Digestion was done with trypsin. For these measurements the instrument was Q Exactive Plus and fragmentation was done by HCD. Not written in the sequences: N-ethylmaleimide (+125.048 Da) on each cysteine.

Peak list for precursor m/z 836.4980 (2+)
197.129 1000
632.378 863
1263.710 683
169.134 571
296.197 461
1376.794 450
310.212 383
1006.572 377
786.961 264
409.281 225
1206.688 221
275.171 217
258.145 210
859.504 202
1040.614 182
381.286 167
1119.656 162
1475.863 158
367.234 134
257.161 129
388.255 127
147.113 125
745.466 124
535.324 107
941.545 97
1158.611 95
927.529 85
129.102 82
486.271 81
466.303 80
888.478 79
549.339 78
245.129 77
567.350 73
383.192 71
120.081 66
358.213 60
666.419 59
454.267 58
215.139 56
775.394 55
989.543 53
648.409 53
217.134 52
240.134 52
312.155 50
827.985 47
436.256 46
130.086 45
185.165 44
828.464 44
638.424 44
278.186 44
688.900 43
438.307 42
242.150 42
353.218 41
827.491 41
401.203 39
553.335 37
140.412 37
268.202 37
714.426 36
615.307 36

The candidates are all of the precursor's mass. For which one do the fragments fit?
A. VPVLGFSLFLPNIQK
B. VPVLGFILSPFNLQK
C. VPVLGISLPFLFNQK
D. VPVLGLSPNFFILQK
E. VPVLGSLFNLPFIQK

Which one? E, VPVLGSLFNLPFIQK. How many b and y ions match? 14 for A, 13 for B, 14 for C, 16 for D and 23 for E.

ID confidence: near certain, 99%
Peak assignments:
120.081,imm F
129.102,y1-H2O
130.086,y1-NH3
147.113,y1
169.134,a2
197.129,b2
217.134,internal-PF-CO
242.150,internal-IQ
245.129,internal-PF
257.161,y2-H2O
258.145,y2-NH3
268.202,a3
275.171,y2
278.186,b3-H2O
296.197,b3
310.212,internal-PVL
358.213,internal-LPF
367.234,internal-PVLG
381.286,a4
388.255,y3
409.281,b4
438.307,a5
454.267,internal-PVLGS
466.303,b5
486.271,internal-PFIQ
535.324,y4
553.335,b6
567.350,internal-PVLGSL
632.378,y5
638.424,a7
648.409,b7-H2O
666.419,b7
688.900,y12^2
745.466,y6
786.961,y14^2
827.491,precursor-H2O^2
827.985,precursor-NH3^2
859.504,y7
927.529,b9
989.543,y8-NH3
1006.572,y8
1040.614,b10
1119.656,y9
1206.688,y10
1263.710,y11
1376.794,y12
1475.863,y13